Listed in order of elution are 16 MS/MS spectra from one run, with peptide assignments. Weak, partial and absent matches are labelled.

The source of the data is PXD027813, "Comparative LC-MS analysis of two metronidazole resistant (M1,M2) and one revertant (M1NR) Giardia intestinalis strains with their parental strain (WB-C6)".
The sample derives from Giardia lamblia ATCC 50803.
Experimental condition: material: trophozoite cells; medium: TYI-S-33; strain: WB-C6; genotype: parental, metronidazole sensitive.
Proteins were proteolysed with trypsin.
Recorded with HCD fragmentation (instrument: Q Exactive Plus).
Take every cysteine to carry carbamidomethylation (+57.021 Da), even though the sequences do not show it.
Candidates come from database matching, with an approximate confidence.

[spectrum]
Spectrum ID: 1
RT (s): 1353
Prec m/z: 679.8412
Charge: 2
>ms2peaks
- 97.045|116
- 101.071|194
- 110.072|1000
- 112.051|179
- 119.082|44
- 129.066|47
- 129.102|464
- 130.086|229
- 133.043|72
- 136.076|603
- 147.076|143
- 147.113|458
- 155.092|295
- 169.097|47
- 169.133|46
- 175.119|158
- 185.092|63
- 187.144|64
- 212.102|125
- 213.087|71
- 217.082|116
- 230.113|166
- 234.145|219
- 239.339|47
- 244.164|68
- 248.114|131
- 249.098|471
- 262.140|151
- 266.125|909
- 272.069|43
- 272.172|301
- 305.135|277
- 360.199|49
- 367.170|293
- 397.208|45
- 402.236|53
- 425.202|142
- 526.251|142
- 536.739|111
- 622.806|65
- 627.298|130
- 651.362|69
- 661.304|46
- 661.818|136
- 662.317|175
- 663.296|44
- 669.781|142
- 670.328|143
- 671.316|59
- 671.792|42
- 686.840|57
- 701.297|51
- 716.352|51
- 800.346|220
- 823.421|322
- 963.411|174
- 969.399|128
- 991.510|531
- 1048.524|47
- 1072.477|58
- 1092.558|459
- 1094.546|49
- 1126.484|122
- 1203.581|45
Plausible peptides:
#1 HQTPAPVTTYDK as its M+1 isotope, probability 99%
Modifications: none
Calculated monoisotopic mass: 1356.6674 Da
Ions assigned:
mz,ion
147.113,y1+
262.140,y2+
425.202,y3+
526.251,y4+
627.298,y5+
823.421,y7+
991.510,y9+
1092.558,y10+
266.125,b2+
367.170,b3+
129.102,y1-H2O+
130.086,y1-NH3+
1203.581,y11-NH3+
248.114,b2-H2O+
249.098,b2-NH3+
169.097,int(PA)
212.102,int(QT-H2O)
230.113,int(QT)
101.071,imm Q
110.072,imm H
136.076,imm Y

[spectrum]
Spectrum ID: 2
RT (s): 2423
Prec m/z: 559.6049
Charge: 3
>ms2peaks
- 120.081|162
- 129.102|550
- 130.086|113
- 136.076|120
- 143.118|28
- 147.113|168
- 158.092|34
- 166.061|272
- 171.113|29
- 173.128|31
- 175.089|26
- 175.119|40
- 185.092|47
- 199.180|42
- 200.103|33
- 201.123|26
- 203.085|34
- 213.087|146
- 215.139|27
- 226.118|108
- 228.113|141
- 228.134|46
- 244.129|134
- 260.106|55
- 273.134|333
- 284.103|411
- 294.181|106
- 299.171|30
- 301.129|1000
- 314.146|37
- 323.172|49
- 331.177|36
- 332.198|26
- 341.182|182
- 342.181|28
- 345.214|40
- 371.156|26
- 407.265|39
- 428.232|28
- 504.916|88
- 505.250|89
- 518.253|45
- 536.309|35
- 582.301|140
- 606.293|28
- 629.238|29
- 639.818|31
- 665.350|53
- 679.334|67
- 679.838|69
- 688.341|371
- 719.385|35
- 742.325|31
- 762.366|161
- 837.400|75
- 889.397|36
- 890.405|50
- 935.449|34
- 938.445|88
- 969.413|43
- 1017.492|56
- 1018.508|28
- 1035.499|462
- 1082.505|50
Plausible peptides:
#1 YHPDKPTGDEELFK as its M+1 isotope, probability 99%
Modifications: none
Calculated monoisotopic mass: 1674.7890 Da
Ions assigned:
mz,ion
147.113,y1+
294.181,y2+
407.265,y3+
536.309,y4+
665.350,y5+
837.400,y7+
938.445,y8+
1035.499,y9+
518.253,y9++
582.301,y10++
639.818,y11++
688.341,y12++
504.916,y13+++
301.129,b2+
129.102,y1-H2O+
130.086,y1-NH3+
762.366,y6-H2O+
1017.492,y9-H2O+
679.334,y12-H2O++
273.134,a2+
185.092,int(PD-CO)
213.087,int(PD)
244.129,int(DK)
341.182,int(PDK)
371.156,int(PTGD)
629.238,int(PTGDEE)
120.081,imm F
136.076,imm Y
505.250,y13+++ M+1
679.838,y12-H2O++ M+1

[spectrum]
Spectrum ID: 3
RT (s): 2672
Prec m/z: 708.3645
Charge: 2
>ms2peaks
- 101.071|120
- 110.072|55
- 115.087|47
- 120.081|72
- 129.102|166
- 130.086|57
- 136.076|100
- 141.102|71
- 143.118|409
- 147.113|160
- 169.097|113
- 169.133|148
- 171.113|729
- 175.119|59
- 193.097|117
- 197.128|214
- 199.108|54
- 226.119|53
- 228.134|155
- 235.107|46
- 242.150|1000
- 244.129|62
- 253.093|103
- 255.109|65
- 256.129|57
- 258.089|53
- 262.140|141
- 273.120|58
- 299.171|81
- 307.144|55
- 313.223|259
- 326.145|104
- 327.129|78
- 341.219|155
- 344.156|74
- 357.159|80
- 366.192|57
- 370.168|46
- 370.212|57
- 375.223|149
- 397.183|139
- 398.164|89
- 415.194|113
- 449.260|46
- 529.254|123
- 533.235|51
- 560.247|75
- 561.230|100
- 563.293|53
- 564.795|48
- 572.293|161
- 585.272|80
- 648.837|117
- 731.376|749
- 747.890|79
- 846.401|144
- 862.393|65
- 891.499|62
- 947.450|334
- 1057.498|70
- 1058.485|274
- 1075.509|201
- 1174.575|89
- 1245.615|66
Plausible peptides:
#1 VAAVQTDPCVIDK, probability 99%
Modifications: only the fixed ones
Calculated monoisotopic mass: 1414.7126 Da
Cleavage: one end was not made by the enzyme
Ions assigned:
mz,ion
147.113,y1+
262.140,y2+
375.223,y3+
731.376,y6+
366.192,y6++
846.401,y7+
947.450,y8+
1075.509,y9+
1174.575,y10+
1245.615,y11+
171.113,b2+
242.150,b3+
341.219,b4+
129.102,y1-H2O+
130.086,y1-NH3+
244.129,y2-H2O+
415.194,y7-NH3++
1057.498,y9-H2O+
1058.485,y9-NH3+
529.254,y9-H2O++
143.118,a2+
313.223,a4+
228.134,int(VQ)
258.089,int(PC)
299.171,int(AVQ)
357.159,int(PCV)
585.272,int(PCVID)
101.071,imm Q

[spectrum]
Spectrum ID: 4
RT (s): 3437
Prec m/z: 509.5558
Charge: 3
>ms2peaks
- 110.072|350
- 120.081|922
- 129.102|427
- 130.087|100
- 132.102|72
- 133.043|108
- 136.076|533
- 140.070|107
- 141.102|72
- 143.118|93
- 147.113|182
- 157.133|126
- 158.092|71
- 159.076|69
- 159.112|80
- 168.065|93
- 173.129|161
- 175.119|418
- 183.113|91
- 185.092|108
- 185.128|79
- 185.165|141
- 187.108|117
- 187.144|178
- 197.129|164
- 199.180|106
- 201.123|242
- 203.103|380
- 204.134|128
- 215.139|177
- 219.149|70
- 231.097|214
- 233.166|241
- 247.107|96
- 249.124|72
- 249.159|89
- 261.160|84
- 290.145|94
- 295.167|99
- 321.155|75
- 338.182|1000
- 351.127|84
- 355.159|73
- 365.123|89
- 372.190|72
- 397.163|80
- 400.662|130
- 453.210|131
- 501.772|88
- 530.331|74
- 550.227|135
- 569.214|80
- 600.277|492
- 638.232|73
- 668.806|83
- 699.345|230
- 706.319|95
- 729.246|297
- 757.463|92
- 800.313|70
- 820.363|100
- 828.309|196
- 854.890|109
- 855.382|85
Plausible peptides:
#1 CVHN[Deamidated]GCVVFDYR, probability 95%
Modifications: deamidation on N4
Calculated monoisotopic mass: 1525.6442 Da
Ions assigned:
mz,ion
175.119,y1+
338.182,y2+
453.210,y3+
600.277,y4+
699.345,y5+
397.163,b3+
569.214,b5+
729.246,b6+
365.123,b6++
828.309,b7+
158.092,y1-NH3+
321.155,y2-NH3+
133.043,a1+
800.313,a7+
110.072,imm H
120.081,imm F
136.076,imm Y

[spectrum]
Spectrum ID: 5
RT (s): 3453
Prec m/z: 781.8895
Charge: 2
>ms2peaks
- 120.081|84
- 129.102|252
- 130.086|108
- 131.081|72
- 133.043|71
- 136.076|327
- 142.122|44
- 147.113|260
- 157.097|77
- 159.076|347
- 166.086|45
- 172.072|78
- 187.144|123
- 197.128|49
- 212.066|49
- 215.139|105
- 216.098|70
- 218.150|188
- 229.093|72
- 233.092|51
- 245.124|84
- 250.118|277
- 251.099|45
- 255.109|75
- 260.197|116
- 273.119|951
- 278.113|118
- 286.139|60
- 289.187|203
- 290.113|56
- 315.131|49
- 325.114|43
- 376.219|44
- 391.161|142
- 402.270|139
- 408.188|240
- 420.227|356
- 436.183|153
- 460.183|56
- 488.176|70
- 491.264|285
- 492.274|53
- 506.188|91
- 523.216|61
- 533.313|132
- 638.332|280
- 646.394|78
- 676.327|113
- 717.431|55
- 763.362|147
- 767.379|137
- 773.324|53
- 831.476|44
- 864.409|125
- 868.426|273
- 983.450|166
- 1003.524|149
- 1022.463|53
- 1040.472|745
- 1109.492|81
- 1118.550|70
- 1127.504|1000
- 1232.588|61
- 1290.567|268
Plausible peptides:
#1 LTNNDGDNALMLAAK as its M+2 isotope, probability 99%
Modifications: none
Calculated monoisotopic mass: 1559.7614 Da
Ions assigned:
mz,ion
147.113,y1+
218.150,y2+
289.187,y3+
402.270,y4+
533.313,y5+
646.394,y6+
717.431,y7+
831.476,y8+
1003.524,y10+
1118.550,y11+
1232.588,y12+
215.139,b2+
129.102,y1-H2O+
130.086,y1-NH3+
197.128,b2-H2O+
187.144,a2+

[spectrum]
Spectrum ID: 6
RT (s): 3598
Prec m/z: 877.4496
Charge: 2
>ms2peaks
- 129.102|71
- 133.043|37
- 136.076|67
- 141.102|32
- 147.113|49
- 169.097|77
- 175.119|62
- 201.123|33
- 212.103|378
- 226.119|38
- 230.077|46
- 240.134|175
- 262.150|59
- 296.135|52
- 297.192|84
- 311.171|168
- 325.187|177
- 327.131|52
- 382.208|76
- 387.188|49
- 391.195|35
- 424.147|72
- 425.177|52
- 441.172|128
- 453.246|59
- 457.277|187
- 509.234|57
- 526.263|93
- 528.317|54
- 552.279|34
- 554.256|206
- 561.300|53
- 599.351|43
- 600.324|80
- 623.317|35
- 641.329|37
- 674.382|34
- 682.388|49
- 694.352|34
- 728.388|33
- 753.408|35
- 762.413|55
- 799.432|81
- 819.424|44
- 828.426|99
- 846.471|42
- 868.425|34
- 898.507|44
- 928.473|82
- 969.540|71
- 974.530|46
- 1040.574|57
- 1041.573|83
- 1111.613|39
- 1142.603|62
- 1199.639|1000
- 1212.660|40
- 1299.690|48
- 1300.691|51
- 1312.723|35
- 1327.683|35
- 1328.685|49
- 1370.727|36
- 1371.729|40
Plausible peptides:
#1 NDPNIPQQTALGIESR as its M+1 isotope, probability 99%
Modifications: none
Calculated monoisotopic mass: 1751.8802 Da
Ions assigned:
mz,ion
175.119,y1+
262.150,y2+
391.195,y3+
561.300,y5+
674.382,y6+
846.471,y8+
974.530,y9+
1199.639,y11+
600.324,y11++
1312.723,y12+
762.413,y14++
230.077,b2+
327.131,b3+
441.172,b4+
554.256,b5+
728.388,y7-NH3+
753.408,y14-H2O++
424.147,b4-NH3+
526.263,a5+
325.187,int(PNI)
387.188,int(GIES)
453.246,int(NIPQ)

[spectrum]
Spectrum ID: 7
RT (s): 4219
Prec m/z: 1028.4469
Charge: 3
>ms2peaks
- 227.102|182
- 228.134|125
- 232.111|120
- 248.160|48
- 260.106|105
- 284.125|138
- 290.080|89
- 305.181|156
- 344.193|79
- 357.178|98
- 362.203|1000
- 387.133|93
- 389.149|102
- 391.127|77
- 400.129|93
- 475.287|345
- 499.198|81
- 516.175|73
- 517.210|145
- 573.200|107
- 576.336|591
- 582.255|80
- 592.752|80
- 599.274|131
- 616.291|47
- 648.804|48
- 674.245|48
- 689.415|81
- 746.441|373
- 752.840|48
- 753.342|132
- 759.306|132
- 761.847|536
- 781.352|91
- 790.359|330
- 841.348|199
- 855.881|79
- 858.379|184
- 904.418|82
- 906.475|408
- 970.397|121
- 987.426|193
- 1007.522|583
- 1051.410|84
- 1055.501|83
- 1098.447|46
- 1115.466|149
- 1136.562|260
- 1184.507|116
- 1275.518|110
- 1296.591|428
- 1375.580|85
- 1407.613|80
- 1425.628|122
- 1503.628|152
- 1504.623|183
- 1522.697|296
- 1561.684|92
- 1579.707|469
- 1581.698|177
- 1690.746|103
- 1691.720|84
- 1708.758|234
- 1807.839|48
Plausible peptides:
#1 LNEGGQCVEQCVEGPECETCGLTIGGTK as its M+1 isotope, probability 99%
Modifications: only the fixed ones
Calculated monoisotopic mass: 3081.3148 Da
Ions assigned:
mz,ion
248.160,y2+
305.181,y3+
362.203,y4+
475.287,y5+
576.336,y6+
689.415,y7+
746.441,y8+
906.475,y9+
1007.522,y10+
1136.562,y11+
1296.591,y12+
648.804,y12++
1425.628,y13+
1522.697,y14+
761.847,y14++
1579.707,y15+
790.359,y15++
1708.758,y16+
1807.839,y17+
904.418,y17++
228.134,b2+
357.178,b3+
599.274,b6+
759.306,b7+
858.379,b8+
987.426,b9+
1115.466,b10+
1275.518,b11+
1503.628,b13+
344.193,y4-H2O+
1407.613,y13-H2O+
752.840,y14-H2O++
753.342,y14-NH3++
1561.684,y15-H2O+
781.352,y15-H2O++
1690.746,y16-H2O+
1691.720,y16-NH3+
582.255,b6-NH3+
841.348,b8-NH3+
970.397,b9-NH3+
1098.447,b10-NH3+
227.102,int(PE)
232.111,int(CV-CO)
260.106,int(CV)
284.125,int(EGP)
290.080,int(EC)
387.133,int(PEC)
389.149,int(CVE)
391.127,int(CET)
516.175,int(PECE)
517.210,int(QCVE)
1504.623,b13+ M+1

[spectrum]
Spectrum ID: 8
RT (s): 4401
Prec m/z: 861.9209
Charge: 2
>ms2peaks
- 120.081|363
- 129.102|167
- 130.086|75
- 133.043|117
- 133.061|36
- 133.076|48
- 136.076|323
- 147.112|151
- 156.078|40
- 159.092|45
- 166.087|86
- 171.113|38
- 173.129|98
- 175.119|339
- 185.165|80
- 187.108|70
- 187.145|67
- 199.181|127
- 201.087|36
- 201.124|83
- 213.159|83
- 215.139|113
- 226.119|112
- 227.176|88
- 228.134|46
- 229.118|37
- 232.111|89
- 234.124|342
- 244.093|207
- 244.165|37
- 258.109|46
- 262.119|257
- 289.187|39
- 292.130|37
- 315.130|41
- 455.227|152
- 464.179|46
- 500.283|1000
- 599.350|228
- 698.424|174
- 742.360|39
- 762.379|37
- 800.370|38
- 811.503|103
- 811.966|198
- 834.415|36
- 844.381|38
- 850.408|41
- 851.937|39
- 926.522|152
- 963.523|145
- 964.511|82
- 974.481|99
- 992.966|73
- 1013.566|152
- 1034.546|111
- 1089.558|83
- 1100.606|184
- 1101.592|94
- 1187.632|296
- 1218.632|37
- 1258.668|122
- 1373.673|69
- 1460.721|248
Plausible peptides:
#1 NFSDASSSDIVVPLDR as its M+1 isotope, probability 99%
Modifications: none
Calculated monoisotopic mass: 1720.8268 Da
Ions assigned:
mz,ion
175.119,y1+
500.283,y4+
599.350,y5+
698.424,y6+
811.503,y7+
926.522,y8+
1013.566,y9+
1100.606,y10+
1187.632,y11+
1258.668,y12+
1373.673,y13+
1460.721,y14+
262.119,b2+
464.179,b4+
234.124,a2+
185.165,int(IV-CO)
201.124,int(DI-CO)
213.159,int(IV)
229.118,int(DI)
120.081,imm F

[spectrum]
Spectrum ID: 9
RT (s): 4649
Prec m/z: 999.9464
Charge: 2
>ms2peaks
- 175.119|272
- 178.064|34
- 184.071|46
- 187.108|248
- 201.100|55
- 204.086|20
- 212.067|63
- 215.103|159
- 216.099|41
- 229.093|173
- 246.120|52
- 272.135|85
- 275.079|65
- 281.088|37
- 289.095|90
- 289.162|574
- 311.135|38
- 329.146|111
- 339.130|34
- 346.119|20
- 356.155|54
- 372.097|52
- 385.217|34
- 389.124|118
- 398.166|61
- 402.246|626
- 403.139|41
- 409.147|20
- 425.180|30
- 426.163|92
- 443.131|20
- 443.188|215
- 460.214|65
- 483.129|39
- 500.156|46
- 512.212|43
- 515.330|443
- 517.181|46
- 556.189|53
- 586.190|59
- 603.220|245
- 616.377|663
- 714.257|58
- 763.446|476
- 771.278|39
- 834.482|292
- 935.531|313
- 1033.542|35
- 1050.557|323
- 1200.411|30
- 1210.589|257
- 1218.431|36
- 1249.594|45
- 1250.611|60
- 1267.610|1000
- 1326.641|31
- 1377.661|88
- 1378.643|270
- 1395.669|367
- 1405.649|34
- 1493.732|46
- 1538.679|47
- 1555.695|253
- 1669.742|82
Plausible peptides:
#1 DVNNCQGCDTAFTLLNR as its M+1 isotope, probability 99%
Modifications: only the fixed ones
Calculated monoisotopic mass: 1996.8731 Da
Ions assigned:
mz,ion
175.119,y1+
289.162,y2+
402.246,y3+
515.330,y4+
616.377,y5+
763.446,y6+
834.482,y7+
935.531,y8+
1050.557,y9+
1210.589,y10+
1267.610,y11+
1395.669,y12+
1555.695,y13+
1669.742,y14+
215.103,b2+
329.146,b3+
443.188,b4+
603.220,b5+
272.135,y2-NH3+
385.217,y3-NH3+
1249.594,y11-H2O+
1377.661,y12-H2O+
1378.643,y12-NH3+
1538.679,y13-NH3+
311.135,b3-H2O+
425.180,b4-H2O+
426.163,b4-NH3+
586.190,b5-NH3+
714.257,b6-NH3+
771.278,b7-NH3+
187.108,a2+
201.100,int(NN-CO)
229.093,int(NN)
275.079,int(NC)
289.095,int(CQ)
346.119,int(CQG)
389.124,int(NNC)
403.139,int(NCQ)
517.181,int(NNCQ)

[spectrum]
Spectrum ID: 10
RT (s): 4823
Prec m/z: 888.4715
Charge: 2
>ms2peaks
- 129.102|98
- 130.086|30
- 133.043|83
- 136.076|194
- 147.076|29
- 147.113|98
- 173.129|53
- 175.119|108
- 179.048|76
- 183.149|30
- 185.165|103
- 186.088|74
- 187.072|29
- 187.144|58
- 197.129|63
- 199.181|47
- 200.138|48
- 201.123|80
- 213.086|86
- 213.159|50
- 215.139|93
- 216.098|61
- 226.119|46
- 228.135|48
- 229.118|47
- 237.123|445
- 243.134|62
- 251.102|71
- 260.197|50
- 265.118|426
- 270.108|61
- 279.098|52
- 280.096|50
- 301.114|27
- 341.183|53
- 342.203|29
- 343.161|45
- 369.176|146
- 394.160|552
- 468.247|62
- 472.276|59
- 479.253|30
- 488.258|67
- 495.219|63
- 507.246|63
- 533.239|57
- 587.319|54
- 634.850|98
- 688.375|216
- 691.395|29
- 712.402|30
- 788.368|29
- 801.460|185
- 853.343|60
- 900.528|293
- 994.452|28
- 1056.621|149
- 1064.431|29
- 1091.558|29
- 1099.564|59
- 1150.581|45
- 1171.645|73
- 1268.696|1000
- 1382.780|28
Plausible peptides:
#1 TYELPDGVVITVNQAR as its M+1 isotope, probability 99%
Modifications: none
Calculated monoisotopic mass: 1773.9261 Da
Ions assigned:
mz,ion
175.119,y1+
488.258,y4+
688.375,y6+
801.460,y7+
900.528,y8+
1056.621,y10+
1171.645,y11+
1268.696,y12+
634.850,y12++
691.395,y13++
265.118,b2+
394.160,b3+
507.246,b4+
237.123,a2+
479.253,a4+
173.129,int(TV-CO)
185.165,int(VI-CO)
187.144,int(IT-CO)
197.129,int(IT-H2O)
201.123,int(TV)
213.086,int(PD)
213.159,int(VI)
215.139,int(IT)
243.134,int(EL)
270.108,int(PDG)
369.176,int(PDGV)
468.247,int(PDGVV)
136.076,imm Y

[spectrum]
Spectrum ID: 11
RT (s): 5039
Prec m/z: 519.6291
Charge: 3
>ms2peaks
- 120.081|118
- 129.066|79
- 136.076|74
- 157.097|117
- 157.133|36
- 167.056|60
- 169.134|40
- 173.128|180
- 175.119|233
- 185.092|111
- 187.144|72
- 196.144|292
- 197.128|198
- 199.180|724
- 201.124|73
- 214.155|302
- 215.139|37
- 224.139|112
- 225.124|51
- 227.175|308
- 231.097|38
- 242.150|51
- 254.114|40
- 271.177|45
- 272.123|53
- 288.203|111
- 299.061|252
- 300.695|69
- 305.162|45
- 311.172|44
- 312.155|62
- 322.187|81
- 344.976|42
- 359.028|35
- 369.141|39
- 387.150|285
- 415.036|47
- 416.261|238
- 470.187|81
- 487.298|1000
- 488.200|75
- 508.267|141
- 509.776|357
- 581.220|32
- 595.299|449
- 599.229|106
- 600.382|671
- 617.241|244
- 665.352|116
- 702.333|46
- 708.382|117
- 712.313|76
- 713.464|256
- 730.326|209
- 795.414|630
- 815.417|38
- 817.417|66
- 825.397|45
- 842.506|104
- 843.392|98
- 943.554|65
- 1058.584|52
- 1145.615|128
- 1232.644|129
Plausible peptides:
#1 ILPSSDTELLAQLR as its M+1 isotope, probability 99%
Modifications: none
Calculated monoisotopic mass: 1554.8617 Da
Ions assigned:
mz,ion
175.119,y1+
288.203,y2+
416.261,y3+
487.298,y4+
600.382,y5+
300.695,y5++
713.464,y6+
842.506,y7+
943.554,y8+
1058.584,y9+
1145.615,y10+
1232.644,y11+
665.352,y12++
227.175,b2+
271.177,y2-NH3+
825.397,b8-H2O+
199.180,a2+
157.097,int(PS-CO)
185.092,int(PS)
214.155,int(QL-CO)
231.097,int(TE)
242.150,int(QL)
254.114,int(PSS-H2O)
272.123,int(PSS)
387.150,int(PSSD)
488.200,int(PSSDT)
617.241,int(PSSDTE)

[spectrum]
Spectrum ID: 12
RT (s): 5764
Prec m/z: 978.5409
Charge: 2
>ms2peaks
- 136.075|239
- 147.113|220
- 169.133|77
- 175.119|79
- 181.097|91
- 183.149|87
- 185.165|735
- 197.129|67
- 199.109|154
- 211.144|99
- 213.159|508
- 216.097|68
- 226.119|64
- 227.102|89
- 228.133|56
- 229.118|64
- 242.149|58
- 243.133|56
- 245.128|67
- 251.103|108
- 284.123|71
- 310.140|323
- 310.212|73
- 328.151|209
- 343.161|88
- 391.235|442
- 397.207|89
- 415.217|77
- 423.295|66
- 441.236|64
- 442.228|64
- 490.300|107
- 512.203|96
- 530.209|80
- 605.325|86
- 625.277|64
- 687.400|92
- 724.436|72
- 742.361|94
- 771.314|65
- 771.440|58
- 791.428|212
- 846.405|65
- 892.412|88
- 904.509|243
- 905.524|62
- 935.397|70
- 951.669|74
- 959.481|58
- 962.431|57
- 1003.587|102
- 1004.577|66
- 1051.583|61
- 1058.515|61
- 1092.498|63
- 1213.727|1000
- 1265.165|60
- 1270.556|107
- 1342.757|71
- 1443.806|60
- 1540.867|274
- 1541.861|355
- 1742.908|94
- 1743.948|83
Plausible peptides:
#1 IVSDPTEPIVISVDVPFK as its M+1 isotope, probability 99%
Modifications: none
Calculated monoisotopic mass: 1954.0663 Da
Ions assigned:
mz,ion
147.113,y1+
391.235,y3+
490.300,y4+
605.325,y5+
791.428,y7+
904.509,y8+
1003.587,y9+
1213.727,y11+
1342.757,y12+
1443.806,y13+
1540.867,y14+
1742.908,y16+
213.159,b2+
415.217,b4+
742.361,b7+
1051.583,b10+
397.207,b4-H2O+
185.165,a2+
169.133,int(VP-CO)
181.097,int(PT-H2O)
183.149,int(PI-CO)
197.129,int(VP)
199.109,int(PT)
211.144,int(PI)
227.102,int(EP)
245.128,int(PF)
310.140,int(PTE-H2O)
310.212,int(PIV)
328.151,int(PTE)
423.295,int(PIVI)
441.236,int(TEPI)
1541.861,y14+ M+1

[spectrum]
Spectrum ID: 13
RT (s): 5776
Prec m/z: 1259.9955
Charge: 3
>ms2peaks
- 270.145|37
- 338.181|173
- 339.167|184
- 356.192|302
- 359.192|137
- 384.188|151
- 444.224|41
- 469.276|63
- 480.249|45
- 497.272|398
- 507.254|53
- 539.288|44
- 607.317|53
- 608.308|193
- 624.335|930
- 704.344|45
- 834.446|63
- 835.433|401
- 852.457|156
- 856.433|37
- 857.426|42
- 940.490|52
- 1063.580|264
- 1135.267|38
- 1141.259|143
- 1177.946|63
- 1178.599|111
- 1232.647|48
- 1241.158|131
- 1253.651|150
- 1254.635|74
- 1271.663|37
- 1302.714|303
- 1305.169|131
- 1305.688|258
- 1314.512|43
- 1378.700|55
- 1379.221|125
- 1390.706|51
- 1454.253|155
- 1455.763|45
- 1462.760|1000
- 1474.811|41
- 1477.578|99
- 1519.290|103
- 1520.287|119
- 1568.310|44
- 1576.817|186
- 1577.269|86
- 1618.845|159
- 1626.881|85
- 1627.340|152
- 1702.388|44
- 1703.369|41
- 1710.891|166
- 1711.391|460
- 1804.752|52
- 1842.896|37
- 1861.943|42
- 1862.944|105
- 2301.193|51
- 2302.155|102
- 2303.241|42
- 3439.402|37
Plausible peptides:
#1 QVQPATNLPAFGAPVTDLLSHGSATPAAPITQPPAPDK as its M+2 isotope, probability 90%
Modifications: none
Calculated monoisotopic mass: 3774.9581 Da
Ions assigned:
mz,ion
359.192,y3+
624.335,y6+
1063.580,y10+
1302.714,y13+
1474.811,y15+
1618.845,y17+
1241.158,y25++
1305.169,y27++
1378.700,y28++
1462.760,y30++
1519.290,y31++
1710.891,y35++
356.192,b3+
852.457,b8+
2302.155,b23+
1576.817,b32++
1232.647,y25-NH3++
1454.253,y30-NH3++
1702.388,y35-NH3++
338.181,b3-H2O+
339.167,b3-NH3+
507.254,b5-NH3+
607.317,b6-H2O+
608.308,b6-NH3+
834.446,b8-H2O+
835.433,b8-NH3+
1178.599,b24-NH3++
1568.310,b32-NH3++
1253.651,prec-NH3+++
270.145,int(PAT)
384.188,int(PATN)
444.224,int(PAFGA)
497.272,int(PATNL)
1711.391,y35++ M+1

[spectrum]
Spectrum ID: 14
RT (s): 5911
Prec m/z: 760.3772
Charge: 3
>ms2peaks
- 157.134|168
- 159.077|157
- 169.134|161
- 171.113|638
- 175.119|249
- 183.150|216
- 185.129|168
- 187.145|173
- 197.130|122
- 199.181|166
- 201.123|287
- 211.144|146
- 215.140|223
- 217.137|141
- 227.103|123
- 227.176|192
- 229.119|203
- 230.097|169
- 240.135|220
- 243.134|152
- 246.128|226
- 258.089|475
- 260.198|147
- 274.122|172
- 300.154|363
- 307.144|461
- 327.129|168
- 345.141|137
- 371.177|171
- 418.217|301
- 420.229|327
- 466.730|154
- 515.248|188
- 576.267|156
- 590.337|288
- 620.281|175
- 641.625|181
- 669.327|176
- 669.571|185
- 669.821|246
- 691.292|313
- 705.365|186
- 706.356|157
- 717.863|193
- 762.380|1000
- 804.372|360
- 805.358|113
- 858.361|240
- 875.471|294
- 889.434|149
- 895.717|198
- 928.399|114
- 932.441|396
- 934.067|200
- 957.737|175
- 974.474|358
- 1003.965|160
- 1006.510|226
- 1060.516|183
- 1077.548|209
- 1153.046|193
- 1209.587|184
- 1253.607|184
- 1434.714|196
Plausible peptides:
#1 GLESQPVDSSSLAMLGDGILCK as its M+2 isotope, probability 99%
Modifications: only the fixed ones
Calculated monoisotopic mass: 2276.1028 Da
Ions assigned:
mz,ion
307.144,y2+
420.229,y3+
590.337,y5+
705.365,y6+
762.380,y7+
875.471,y8+
1006.510,y9+
1077.548,y10+
171.113,b2+
300.154,b3+
515.248,b5+
1060.516,y10-NH3+
1434.714,y14-NH3+
717.863,y14-NH3++
1253.607,b13-H2O+
327.129,int(ESQ-H2O)
345.141,int(ESQ)

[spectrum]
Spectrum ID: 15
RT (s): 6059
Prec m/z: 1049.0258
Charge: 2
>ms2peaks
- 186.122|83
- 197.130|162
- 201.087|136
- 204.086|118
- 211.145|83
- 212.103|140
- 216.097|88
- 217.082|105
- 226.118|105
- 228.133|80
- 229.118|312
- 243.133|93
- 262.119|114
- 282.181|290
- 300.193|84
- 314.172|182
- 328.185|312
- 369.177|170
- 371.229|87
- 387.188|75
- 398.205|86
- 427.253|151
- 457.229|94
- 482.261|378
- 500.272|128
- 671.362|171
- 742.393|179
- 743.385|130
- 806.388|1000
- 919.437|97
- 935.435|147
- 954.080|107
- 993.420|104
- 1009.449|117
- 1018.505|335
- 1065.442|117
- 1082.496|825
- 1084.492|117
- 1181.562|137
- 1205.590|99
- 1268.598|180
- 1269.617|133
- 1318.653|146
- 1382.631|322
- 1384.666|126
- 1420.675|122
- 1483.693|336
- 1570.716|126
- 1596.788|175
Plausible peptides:
#1 LSVAELTNSVFEPANM[Oxidation]MVK as its M+1 isotope, probability 50%
#2 LSVAELTNSVFEPANMM[Oxidation]VK as its M+1 isotope, probability 50%
Positional isomers that this scan does not fully resolve.
Ions assigned (best match):
mz,ion
806.388,y7+
935.435,y8+
1082.496,y9+
1181.562,y10+
1268.598,y11+
1382.631,y12+
1483.693,y13+
1596.788,y14+
300.193,b3+
371.229,b4+
500.272,b5+
742.393,y7-CH4SO+
1018.505,y9-CH4SO+
1318.653,y12-CH4SO+
282.181,b3-H2O+
482.261,b5-H2O+
201.087,int(AE)
216.097,int(TN)
243.133,int(EL)
314.172,int(AEL)
387.188,int(SVAE)

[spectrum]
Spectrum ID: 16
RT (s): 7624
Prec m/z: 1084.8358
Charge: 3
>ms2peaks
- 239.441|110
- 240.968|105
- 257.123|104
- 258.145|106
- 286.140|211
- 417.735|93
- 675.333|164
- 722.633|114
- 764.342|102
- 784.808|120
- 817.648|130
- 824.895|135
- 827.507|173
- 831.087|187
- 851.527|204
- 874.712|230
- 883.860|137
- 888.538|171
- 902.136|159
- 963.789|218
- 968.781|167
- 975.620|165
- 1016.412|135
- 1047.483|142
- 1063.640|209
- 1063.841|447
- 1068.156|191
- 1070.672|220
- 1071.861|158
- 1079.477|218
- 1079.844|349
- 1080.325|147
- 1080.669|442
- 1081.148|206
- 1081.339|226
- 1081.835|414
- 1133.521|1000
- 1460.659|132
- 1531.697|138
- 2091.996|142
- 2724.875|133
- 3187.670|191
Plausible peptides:
#1 DAVASAGDDVDSILDYIAAQQPTEMGDEVQK as its M+1 isotope, probability 60%
#2 something unlisted, probability 40%
Ions assigned:
mz,ion
675.333,y6+
1133.521,y10+
1460.659,y13+
1531.697,y14+
286.140,b3+
1016.412,b11+
258.145,a3+